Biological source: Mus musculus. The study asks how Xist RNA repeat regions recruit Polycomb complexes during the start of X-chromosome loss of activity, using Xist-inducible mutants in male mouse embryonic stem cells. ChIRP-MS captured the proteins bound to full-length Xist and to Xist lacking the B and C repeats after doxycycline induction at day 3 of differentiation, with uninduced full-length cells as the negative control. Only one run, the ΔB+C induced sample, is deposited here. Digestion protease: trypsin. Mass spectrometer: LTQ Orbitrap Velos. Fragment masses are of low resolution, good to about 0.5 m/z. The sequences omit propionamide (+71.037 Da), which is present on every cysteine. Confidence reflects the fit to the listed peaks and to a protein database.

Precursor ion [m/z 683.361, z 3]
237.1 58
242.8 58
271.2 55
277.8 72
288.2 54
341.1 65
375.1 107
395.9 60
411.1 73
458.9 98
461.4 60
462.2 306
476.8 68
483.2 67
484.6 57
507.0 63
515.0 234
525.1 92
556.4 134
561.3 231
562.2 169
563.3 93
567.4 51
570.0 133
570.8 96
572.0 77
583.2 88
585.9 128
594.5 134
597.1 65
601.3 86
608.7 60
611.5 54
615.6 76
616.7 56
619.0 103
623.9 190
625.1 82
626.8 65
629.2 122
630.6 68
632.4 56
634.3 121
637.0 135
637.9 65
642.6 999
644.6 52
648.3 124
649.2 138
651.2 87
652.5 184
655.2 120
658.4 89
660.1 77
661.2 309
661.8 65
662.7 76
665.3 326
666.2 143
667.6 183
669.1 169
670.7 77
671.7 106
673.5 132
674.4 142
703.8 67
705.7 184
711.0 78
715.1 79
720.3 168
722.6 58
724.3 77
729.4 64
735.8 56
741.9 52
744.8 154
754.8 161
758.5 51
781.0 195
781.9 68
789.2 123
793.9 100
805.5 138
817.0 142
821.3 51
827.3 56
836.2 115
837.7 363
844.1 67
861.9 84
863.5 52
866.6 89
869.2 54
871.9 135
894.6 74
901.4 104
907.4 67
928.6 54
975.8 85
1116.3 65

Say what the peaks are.
288.2 [y2], 462.2 [y4], 561.3 [y5], 674.4 [y6], 805.5 [y7], 724.3 [y13(2+)], 781.0 [y14(2+)], 901.4 [y17(2+)], 601.3 [b6], 729.4 [b7], 744.8 [b14(2+)], 793.9 [b15(2+)], 271.2 [y2-17], 583.2 [b6-18], 375.1 [b4 or y3], 837.7 [y15(2+) or b16(2+)]

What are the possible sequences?
* DMAGLLKPAACTMLVSSLR	0.99

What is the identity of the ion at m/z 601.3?
That's b6 at m/z 601.3, in other words the first 6 residues (DMAGLL), charge 1+.

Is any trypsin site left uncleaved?
None.

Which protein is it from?
Pyruvate carboxylase, mitochondrial (Pc, Q05920), residues 742 to 760; it is shared, with other genes numbering 1.